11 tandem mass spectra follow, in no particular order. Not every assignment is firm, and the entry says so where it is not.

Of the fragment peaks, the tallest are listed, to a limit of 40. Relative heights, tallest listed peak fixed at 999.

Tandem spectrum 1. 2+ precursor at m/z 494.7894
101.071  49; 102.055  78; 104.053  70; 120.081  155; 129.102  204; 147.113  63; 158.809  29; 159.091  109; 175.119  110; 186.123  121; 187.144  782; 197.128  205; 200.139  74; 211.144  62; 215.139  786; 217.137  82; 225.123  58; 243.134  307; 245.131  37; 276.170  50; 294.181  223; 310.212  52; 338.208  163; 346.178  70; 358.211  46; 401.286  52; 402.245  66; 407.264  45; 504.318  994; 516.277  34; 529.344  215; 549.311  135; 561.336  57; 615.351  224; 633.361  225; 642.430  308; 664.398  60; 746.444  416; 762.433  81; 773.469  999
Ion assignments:
y1 147.113
y2 294.181
y3 407.264
y4 504.318
y5 633.361
y6 746.444
b2 243.134
y1-18 129.102
y2-18 276.170
y5-18 615.351
b2-18 225.123
b3-18 338.208
a1 102.055
a2 215.139
int. PL 211.144
int. PLF 358.211
imm F 120.081
What it could be:
  ELLEPLFK, 98%
Formula: C48H77N9O13
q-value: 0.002
Protein: Endoplasmic reticulum lectin 1 (ERLEC1, Q96DZ1)
Residues: 102-109

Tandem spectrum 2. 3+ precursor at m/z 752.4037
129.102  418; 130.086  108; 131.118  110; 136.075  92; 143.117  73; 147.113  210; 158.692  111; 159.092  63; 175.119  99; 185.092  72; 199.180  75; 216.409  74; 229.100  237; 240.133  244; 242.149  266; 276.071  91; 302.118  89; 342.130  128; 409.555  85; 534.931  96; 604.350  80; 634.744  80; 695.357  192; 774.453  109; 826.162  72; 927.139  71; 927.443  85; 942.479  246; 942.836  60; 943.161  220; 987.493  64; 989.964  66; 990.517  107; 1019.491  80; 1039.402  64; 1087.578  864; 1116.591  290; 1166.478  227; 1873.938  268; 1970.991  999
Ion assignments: no ion series assigned
What it could be: no peptide assigned

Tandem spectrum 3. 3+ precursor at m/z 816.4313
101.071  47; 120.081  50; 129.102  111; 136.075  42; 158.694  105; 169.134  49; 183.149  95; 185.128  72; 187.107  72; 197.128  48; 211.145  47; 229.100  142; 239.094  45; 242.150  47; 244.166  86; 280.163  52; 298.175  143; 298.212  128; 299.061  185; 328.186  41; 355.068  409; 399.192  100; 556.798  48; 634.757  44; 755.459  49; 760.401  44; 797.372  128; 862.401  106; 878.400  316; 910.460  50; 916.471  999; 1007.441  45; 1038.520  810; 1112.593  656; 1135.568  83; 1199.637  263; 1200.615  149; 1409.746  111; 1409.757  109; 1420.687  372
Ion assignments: no ion series assigned
What it could be: no peptide assigned

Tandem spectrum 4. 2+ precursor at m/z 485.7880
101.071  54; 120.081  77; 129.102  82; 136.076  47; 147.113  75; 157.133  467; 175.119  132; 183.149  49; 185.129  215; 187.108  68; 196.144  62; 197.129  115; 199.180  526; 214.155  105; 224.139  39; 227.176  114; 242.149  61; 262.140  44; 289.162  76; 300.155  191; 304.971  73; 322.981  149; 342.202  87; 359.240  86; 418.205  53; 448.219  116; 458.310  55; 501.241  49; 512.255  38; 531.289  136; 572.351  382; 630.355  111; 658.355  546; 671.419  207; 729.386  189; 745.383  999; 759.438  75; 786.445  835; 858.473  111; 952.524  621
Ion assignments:
y1 175.119
y3 359.240
y4 458.310
y5 572.351
y6 671.419
y7 786.445
b2 185.129
b3 300.155
a2 157.133
What it could be:
  ALDVNVALR, 98%
Formula: C42H75N13O13
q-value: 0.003
Protein: Retinol-binding protein 1 (RBP1, P09455)
Residues: 23-31

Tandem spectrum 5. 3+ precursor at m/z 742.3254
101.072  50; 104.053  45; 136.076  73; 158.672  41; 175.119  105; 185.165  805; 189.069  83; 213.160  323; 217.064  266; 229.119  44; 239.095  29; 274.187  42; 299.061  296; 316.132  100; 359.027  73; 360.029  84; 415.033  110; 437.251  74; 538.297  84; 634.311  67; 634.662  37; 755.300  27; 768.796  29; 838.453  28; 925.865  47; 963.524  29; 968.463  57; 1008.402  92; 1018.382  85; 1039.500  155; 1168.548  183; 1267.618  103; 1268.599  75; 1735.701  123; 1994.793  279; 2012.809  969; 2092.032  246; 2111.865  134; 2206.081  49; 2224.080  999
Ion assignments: no ion series assigned
What it could be: unassigned

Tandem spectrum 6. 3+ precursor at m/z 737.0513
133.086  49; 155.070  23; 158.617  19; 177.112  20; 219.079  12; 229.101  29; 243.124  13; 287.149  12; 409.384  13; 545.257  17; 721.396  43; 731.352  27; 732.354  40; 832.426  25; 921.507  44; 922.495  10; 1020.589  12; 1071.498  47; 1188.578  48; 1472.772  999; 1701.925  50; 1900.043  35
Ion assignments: no ion series assigned
What it could be: unidentified

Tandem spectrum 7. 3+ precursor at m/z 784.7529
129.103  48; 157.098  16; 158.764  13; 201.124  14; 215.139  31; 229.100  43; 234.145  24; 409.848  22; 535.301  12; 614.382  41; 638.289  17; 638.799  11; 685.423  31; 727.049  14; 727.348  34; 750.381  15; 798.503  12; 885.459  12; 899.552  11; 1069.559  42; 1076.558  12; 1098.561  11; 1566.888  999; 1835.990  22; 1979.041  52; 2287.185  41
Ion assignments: no ion series assigned
What it could be: no reliable match

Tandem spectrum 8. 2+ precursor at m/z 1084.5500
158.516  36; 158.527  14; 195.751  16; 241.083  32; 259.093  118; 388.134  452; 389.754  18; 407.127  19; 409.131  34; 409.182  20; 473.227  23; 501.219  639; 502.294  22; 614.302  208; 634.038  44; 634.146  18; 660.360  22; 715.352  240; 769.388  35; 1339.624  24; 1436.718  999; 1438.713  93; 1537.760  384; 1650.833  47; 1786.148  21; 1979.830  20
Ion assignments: no ion series assigned
What it could be: no confident match

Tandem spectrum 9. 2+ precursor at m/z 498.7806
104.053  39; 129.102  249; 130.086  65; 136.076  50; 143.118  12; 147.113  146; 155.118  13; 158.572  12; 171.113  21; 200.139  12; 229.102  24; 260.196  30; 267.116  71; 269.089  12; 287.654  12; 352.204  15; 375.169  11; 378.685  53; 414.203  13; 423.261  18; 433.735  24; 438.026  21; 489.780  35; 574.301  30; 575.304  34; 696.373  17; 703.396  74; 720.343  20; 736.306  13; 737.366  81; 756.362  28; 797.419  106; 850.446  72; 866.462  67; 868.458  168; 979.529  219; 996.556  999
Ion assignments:
y1 147.113
y2 260.196
y3 423.261
y6 797.419
b2 200.139
b5 574.301
b5(2+) 287.654
b6 737.366
b7 850.446
y1-18 129.102
y1-17 130.086
b6-17 720.343
precursor-18(2+) 489.780
precursor 996.556
int. NLM(ox) 375.169
imm M 104.053
imm Y 136.076
What it could be:
  AKNLM(ox)YLK, 70%

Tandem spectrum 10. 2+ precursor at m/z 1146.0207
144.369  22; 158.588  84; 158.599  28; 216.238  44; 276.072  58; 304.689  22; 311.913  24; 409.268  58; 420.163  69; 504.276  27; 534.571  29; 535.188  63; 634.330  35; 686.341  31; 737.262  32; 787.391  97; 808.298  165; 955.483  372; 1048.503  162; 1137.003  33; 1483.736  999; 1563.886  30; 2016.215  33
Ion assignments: no ion series assigned
What it could be: not identified

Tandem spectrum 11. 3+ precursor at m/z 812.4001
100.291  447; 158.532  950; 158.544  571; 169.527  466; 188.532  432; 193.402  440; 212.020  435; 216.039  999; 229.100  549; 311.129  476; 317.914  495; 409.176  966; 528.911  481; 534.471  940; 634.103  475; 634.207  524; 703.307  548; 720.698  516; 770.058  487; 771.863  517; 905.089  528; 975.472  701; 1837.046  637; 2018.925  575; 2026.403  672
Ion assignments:
y13(2+) 771.863
b18 2018.925
What it could be:
  EDARPVPQGSC(cam)QSELHRALER, 50%

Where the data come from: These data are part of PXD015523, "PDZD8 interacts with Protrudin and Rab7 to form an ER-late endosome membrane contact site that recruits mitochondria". In terms of species, the sample is from Homo sapiens. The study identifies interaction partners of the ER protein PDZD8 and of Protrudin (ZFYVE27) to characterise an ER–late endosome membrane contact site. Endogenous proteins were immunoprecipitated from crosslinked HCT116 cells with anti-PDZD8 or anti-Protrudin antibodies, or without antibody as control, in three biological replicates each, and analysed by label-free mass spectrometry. Digestion was done with trypsin. For these measurements the instrument was Q Exactive Plus. These are deconvoluted peaks, so an ion of higher charge, the precursor included, can appear at its 1+ m/z.